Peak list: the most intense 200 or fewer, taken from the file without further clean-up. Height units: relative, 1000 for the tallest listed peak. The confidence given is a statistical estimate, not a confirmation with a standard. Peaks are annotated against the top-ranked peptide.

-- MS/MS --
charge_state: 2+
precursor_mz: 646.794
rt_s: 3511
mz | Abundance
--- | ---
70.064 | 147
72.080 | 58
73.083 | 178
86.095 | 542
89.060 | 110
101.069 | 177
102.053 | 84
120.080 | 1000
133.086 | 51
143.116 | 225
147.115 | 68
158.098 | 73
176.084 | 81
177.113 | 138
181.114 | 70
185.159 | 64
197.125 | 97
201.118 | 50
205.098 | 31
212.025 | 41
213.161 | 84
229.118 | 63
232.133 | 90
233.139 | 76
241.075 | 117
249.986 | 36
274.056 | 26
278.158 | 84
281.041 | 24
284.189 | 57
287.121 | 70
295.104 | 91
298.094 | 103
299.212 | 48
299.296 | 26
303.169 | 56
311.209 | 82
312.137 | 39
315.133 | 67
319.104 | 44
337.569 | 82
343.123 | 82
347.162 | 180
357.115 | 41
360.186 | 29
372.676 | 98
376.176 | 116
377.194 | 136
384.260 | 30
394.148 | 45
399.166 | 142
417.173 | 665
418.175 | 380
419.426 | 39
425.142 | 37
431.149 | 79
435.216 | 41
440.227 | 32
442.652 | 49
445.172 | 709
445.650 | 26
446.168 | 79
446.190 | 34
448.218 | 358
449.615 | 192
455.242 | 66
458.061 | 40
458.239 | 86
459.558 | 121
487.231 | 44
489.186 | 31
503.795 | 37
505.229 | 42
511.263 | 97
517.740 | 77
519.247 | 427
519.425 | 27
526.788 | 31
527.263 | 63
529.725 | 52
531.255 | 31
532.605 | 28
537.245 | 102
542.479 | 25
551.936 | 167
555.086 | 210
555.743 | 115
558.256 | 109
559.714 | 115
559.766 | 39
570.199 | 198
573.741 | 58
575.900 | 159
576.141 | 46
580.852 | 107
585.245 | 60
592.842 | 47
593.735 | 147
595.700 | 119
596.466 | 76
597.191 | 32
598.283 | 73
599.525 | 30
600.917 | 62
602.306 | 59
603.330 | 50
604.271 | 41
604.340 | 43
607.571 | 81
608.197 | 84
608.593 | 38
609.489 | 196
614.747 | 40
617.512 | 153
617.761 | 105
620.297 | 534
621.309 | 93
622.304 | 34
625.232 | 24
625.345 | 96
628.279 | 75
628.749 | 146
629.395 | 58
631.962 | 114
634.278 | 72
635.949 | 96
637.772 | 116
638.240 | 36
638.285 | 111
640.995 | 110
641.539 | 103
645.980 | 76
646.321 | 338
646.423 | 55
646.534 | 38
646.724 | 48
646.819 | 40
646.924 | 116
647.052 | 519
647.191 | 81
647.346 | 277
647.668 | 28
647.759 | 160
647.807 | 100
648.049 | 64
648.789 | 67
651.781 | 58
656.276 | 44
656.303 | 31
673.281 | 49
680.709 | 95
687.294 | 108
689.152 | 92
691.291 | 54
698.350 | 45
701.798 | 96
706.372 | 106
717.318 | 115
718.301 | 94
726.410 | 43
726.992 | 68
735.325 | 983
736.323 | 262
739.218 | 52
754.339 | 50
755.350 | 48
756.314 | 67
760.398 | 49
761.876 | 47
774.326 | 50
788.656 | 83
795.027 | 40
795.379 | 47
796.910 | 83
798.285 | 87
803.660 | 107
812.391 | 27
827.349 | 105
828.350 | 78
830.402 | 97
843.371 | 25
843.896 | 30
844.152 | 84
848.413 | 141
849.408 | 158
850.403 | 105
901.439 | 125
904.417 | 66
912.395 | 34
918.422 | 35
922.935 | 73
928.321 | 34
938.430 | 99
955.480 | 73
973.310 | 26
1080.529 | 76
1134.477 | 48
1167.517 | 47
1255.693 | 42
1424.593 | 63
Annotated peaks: y3 +DGR = 347.162, y4 +T = 448.218, y5 +A = 519.247, y6 +T = 620.297, y7 +D = 735.325, y8 +L = 848.413, b4 = 445.172, b5 +L = 558.256, b6 +D = 673.281, b7 +T = 774.326, y7-H2O = 717.318, y7-NH3 = 718.301, y8-H2O = 830.402, y10-H2O^2 = 517.740, b7-H2O = 756.314, b8-H2O = 827.349, a4 = 417.173, precursor-NH3^2 = 638.285, immonium L/I = 86.095, immonium Q = 101.069, immonium E = 102.053, immonium F = 120.080, a4 M+1 = 418.175, y7 M+1 = 736.323, b8-H2O M+1 = 828.350
Peptide matches: {"(-17.03)-QEGFLDTATDGR": "99%"}
Chemical formula: C54H81N15O22; Theoretical neutral mass: 1291.5681 Da; Intensity explained: 35%; Order not shown by the fragments: Q1-F4, D10-R12

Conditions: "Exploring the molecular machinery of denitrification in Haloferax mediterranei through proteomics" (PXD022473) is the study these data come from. Derived from Haloferax mediterranei ATCC 33500. Sample conditions: strain: R-4 (ATCC 33500); material: membrane fraction (detergent micelles); genotype: wild type; treatment: anaerobic with 50 mM nitrate (denitrifying); time: 6 days anaerobic incubation; medium: 20% salt water with 0.5% yeast extract; extract: Triton X-100 solubilised membrane proteins; method: reversed-phase peptide LC, positive ESI QTOF, Auto MS/MS. enzyme=trypsin. The peptide ions were fragmented by CID.